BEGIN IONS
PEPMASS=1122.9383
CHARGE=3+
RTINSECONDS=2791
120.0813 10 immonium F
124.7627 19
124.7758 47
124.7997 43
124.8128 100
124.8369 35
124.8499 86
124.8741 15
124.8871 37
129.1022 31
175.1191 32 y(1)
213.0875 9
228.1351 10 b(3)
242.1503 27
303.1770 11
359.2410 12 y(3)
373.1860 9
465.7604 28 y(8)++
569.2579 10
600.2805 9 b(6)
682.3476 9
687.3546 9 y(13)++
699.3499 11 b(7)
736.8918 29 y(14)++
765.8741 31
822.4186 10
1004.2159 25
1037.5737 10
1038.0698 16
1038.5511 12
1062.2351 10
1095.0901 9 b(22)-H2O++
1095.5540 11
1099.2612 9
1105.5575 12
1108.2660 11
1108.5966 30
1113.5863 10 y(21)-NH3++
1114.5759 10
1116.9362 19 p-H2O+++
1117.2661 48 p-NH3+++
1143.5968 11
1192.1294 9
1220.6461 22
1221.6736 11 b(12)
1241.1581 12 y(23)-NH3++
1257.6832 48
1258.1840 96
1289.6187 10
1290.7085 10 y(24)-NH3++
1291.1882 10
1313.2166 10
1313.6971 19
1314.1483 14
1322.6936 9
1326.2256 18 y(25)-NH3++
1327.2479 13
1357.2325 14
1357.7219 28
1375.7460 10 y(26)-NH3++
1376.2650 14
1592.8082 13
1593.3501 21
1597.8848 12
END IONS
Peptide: GAVEGWVAVVRPGNILFEVGGVTESQAREALR
How sure: 90%
Other candidates: none
Mods: none
Elemental formula: C149H240N44O45
Theoretical neutral mass: 3365.7844 Da
Bond coverage: 9 of 31
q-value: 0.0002
Protein: Large ribosomal subunit protein uL16 (rplP, B2UMT2)
Residues: 89-120
Organism: Akkermansia muciniphila
Observed mass: 3365.793 Da
Order not shown by the fragments: G1-V3, E4-W6, A8-P12, G13-E18, G20-E24, S25-E29, A30-L31

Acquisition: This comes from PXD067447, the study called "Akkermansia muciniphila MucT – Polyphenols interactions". Biological source: Akkermansia muciniphila ATCC BAA-835. The enzyme used for digestion was trypsin. MS instrument: Orbitrap Exploris 480 | fragmentation: HCD.